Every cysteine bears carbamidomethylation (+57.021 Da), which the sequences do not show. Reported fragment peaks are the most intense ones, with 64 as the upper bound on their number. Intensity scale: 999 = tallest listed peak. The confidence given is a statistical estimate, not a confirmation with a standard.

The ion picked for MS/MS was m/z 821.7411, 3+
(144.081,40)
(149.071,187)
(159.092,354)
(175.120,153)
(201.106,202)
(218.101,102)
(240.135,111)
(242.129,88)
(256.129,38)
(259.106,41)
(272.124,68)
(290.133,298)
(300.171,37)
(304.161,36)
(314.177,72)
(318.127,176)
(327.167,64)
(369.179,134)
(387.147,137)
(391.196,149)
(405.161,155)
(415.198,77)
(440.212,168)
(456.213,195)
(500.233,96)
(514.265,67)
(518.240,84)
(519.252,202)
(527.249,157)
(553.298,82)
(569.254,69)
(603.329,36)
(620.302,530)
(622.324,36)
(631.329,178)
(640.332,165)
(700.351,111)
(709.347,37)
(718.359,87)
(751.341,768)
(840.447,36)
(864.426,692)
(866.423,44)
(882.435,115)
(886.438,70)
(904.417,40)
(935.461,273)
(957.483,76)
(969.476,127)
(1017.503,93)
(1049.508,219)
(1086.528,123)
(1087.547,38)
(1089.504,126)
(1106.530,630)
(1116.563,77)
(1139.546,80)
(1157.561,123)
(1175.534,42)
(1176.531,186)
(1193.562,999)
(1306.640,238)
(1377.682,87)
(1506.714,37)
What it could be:
- WMSLISPAAEAISGNALMTQSER, confident, 98%
Monoisotopic mass: 2462.1934 Da
Explained intensity: 80%
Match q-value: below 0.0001
Organism: Brucella abortus
Ions assigned: y11 = 1193.562 | y6 = 751.341 | y7 = 864.426 | y10 = 1106.530 | y5 = 620.302 | imm. W = 159.092 | a2 = 290.133 | y8 = 935.461 | y12 = 1306.640 | y9 = 1049.508 | y4 = 519.252 | y11-NH3 = 1176.531 | b5 = 631.329 | b2 = 318.127 | internal PAAEA = 440.212 | b3 = 405.161 | y1 = 175.120 | y3 = 391.196 | b3-H2O = 387.147 | internal PAAE = 369.179 | y10-NH3 = 1089.504 | b10 = 1086.528 | b11 = 1157.561 | internal PAA = 240.135 | b6-H2O = 700.351 | b4-H2O = 500.233 | b6 = 718.359 | y13 = 1377.682 | b4 = 518.240 | internal PAAEAI = 553.298 | b11-H2O = 1139.546 | b9 = 957.483 | b8 = 886.438 | internal AAE = 272.124 | internal SPAA = 327.167 | y11-H2O = 1175.534 | internal SGN = 259.106 | internal SPA = 256.129 | y14 = 1506.714 | a5 = 603.329 | y2 = 304.161
Likely co-fragmented peptide: IDWLVLDQWEAQK, charge 2, m/z 822.43; its peaks: b3 = 415.198 | y7 = 904.417 | y8 = 1017.503 | y9 = 1116.563

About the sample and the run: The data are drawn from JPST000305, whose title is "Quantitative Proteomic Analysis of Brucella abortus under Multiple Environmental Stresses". Sample source (organism): Brucella abortus. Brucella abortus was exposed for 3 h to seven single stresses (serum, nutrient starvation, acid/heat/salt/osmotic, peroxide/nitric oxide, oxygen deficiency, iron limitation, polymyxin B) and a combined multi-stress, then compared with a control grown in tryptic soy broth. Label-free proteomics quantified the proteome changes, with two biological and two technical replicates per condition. Experimental condition: strain: 104-M; material: cells. The protein sample was treated with trypsin for digestion. Instrument = Q Exactive.